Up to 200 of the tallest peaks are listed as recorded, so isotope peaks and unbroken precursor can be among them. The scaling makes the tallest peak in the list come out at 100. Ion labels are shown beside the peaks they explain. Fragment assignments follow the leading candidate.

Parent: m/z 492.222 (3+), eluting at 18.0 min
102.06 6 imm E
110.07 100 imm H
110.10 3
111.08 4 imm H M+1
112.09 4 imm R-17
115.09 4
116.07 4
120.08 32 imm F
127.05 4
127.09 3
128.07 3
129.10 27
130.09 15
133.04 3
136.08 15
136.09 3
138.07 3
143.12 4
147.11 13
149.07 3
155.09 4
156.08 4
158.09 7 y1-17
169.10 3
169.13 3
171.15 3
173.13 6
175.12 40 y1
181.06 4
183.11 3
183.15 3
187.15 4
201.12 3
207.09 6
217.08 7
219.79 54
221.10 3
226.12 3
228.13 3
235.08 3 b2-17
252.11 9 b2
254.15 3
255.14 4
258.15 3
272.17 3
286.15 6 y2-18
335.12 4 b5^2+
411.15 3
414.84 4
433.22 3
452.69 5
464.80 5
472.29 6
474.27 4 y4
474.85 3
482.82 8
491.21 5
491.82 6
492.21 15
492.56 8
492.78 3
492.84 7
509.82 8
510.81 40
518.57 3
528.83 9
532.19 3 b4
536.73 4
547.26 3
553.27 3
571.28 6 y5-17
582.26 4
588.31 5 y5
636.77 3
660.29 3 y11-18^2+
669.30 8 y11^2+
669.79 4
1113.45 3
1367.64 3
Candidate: HNLEHAFNVAER plus a calcium ion in place of two protons (+37.947 Da), site not determined
Confidence in the match: very likely, 90%
Neutral mass: 1473.644 Da

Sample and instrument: For digestion, trypsin was used. For these measurements the instrument was Q Exactive HF and fragmentation was done by HCD.